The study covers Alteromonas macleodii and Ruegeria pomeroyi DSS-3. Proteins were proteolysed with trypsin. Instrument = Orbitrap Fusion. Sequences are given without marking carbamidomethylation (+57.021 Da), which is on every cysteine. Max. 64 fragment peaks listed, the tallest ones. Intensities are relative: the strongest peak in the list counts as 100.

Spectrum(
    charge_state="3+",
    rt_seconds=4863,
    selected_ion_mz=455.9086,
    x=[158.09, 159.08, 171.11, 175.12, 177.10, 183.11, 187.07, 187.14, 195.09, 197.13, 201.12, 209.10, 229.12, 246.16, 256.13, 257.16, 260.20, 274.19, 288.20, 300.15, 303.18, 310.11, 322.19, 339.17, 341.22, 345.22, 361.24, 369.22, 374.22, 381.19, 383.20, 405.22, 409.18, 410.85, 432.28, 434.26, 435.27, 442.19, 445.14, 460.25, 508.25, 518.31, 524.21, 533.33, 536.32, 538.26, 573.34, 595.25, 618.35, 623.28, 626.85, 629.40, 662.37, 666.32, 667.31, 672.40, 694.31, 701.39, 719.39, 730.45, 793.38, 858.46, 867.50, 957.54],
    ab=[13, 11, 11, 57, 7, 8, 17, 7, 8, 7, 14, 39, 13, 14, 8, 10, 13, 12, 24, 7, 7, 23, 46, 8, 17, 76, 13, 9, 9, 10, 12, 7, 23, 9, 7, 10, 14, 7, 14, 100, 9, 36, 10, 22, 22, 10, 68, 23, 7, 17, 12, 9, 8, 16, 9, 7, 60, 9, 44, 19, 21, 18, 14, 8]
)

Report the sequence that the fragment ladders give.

In neutral form, the 3+ precursor at m/z 455.9086 has a mass of 1364.704 Da.

y ladder, read from the C-terminal end, beginning with water plus a proton (19.018):
y1 175.12: +156.10 = R
y2 274.19: +99.07 = V
y3 345.22: +71.03 = A
y4 460.25: +115.03 = D
y5 573.34: +113.09 = L/I
y6 672.40: +99.06 = V
y 858.46: +186.06 = a gap (could be W, or A + D, or E + G, in either order)
y 957.54: +99.08 = V
Intact peptide (MH+) less the final y ion: 408.17 = a gap, not read here

b ions in order from the N-terminus, measured from a proton (1.007):
b 409.18: +408.17 = a gap, not read here
b 508.25: +99.07 = V
b 623.28: +115.03 = D
b 694.31: +71.03 = A
b 793.38: +99.07 = V

Reading, N- to C-terminus: <408.17>VDAVLDAVR (unresolved stretches are given as masses). L is written for L/I.

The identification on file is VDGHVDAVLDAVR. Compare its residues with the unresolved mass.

408.17: VDGH, 408.176 by calculation
Total: 1364.705 Da calculated, 1364.704 Da from the precursor.

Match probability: 0.99
Peaks accounted for:
460.25  y4
345.22  y3
573.34  y5
694.31  b7
175.12  y1
310.11  DGH internal
409.18  b4
793.38  b8
858.46  y8
187.07  DA internal
623.28  b6
666.32  a7
201.12  LD-CO internal
229.12  LD internal
158.09  y1-NH3
274.19  y2
171.11  AV internal
159.08  DA-CO internal
381.19  a4
257.16  y2-NH3
508.25  b5
957.54  y9
195.09  GH internal
672.40  y6
300.15  LDA internal
Probably co-isolated: AHLLTIGETATIK/3 at m/z 456.60, with b2 209.10, y2 260.20, b3 322.19, y3 361.24, y4 432.28, b4 435.27, y5 533.33, b5 536.32, y6 662.37, y7 719.39